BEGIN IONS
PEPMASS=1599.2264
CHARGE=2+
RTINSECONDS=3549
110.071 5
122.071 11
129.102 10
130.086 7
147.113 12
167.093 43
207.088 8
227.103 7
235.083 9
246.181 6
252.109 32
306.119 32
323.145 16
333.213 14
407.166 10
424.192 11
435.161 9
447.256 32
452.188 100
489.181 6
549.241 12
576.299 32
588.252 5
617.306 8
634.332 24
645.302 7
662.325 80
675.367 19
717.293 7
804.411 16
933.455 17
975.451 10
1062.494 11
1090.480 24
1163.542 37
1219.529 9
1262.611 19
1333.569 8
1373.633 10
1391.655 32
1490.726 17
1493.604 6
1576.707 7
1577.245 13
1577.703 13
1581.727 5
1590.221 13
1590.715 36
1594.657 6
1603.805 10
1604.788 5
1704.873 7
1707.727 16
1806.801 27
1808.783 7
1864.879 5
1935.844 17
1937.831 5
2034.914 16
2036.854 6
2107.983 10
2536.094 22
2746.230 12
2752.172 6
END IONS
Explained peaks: 452.188 b4; 662.325 b6; 167.093 a1; 1163.542 y10; 1590.715 parent-NH3²⁺; 1391.655 y12; 447.256 y4; 576.299 y5; 252.109 b2; 1806.801 b16; 634.332 a6; 1090.480 b10; 1262.611 y11; 675.367 y6; 933.455 y8; 1490.726 y13; 1935.844 b17; 2034.914 b18; 1707.727 b15; 804.411 y7; 323.145 b3; 333.213 y3; 1590.221 parent-H2O²⁺; 549.241 b5; 147.113 y1; 424.192 a4; 1062.494 y9; 129.102 y1-H2O; 2107.983 y18; 1373.633 y24²⁺; 975.451 b9; 1603.805 y14; 1219.529 b11; 1333.569 b12; 130.086 y1-NH3; 227.103 int(EP); 1594.657 b14; 246.181 y2; 1493.604 b13; 489.181 int(TEEE); 1864.879 y16; 110.071 Imm-H
Candidate: [+57.0215]-HGAEPLPSEDENC[+57.0215]TLVEVTEEEVENSVK
Certainty: about even
Alternative assignments: H[+57.0215]GAEPLPSEDENC[+57.0215]TLVEVTEEEVENSVK (less likely)

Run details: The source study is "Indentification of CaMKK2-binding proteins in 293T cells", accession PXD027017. The origin of the sample is Homo sapiens. Recorded for this sample: strain: HEK293T; material: cells; genotype: overexpression of Flag-CaMKK2; treatment: pull-down with bait Flag-CaMKK2; extract: anti-Flag immunoprecipitate. Protease: trypsin. The spectra come from Q Exactive, and fragmentation was by HCD.